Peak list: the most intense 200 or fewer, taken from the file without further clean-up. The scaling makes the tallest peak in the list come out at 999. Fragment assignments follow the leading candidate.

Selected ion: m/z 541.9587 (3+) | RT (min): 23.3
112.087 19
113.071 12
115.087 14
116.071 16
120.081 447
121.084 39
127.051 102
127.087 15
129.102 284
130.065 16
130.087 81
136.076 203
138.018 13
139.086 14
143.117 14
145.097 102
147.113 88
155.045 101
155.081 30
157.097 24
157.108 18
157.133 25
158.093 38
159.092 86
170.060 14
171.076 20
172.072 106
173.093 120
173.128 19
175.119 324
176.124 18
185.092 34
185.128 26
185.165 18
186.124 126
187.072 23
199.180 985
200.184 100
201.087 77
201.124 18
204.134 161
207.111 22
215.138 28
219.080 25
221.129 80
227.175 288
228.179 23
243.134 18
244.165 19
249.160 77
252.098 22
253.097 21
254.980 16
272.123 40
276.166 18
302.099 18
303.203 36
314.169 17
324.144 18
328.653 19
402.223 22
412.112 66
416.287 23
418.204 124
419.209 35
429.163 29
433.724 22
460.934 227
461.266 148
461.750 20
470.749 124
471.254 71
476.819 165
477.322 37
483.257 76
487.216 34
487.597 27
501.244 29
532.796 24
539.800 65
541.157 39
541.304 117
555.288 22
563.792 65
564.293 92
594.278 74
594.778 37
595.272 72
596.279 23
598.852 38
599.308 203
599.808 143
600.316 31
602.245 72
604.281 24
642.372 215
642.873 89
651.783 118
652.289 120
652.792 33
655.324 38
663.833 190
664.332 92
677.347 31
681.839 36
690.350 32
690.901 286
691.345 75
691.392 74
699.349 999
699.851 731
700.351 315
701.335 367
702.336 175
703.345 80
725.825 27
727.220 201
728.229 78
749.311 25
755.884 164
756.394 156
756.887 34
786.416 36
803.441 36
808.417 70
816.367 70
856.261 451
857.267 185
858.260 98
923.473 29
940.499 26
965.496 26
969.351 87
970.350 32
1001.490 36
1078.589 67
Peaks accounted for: 175.12 (y1 +R), 803.44 (y6), 402.22 (y6^2), 940.50 (y7 +H), 470.75 (y7^2), 563.79 (y8^2 +W), 599.31 (y9^2 +A), 663.83 (y10^2 +E), 699.35 (y11^2 +A), 755.88 (y12^2 +I), 227.18 (b2 +LI), 461.75 (b8^2), 157.11 (y1-H2O), 158.09 (y1-NH3), 786.42 (y6-NH3), 923.47 (y7-NH3), 555.29 (y8-NH3^2), 655.32 (y10-NH3^2), 690.35 (y11-H2O^2), 199.18 (a2), 272.12 (internal AEA), 314.17 (internal IAE), 112.09 (imm. R-NH3), 159.09 (imm. W), 176.12 (y1 isotope), 200.18 (a2 isotope), 228.18 (b2 isotope), 471.25 (y7^2 isotope), 599.81 (y9^2 isotope), 664.33 (y10^2 isotope), 699.85 (y11^2 isotope), 700.35 (y11^2 2nd isotope)
Likeliest peptide: LIAEAWHTEEIRR
Probability correct: 99%
Modified residues: none
Elemental formula: C72H114N22O21
Cleavages seen: 9 of 12
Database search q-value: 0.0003
Measured neutral mass: 1622.854 Da
Stretches of unproven order: E9-R12

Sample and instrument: The enzyme used for digestion was trypsin. Instrument | Q Exactive.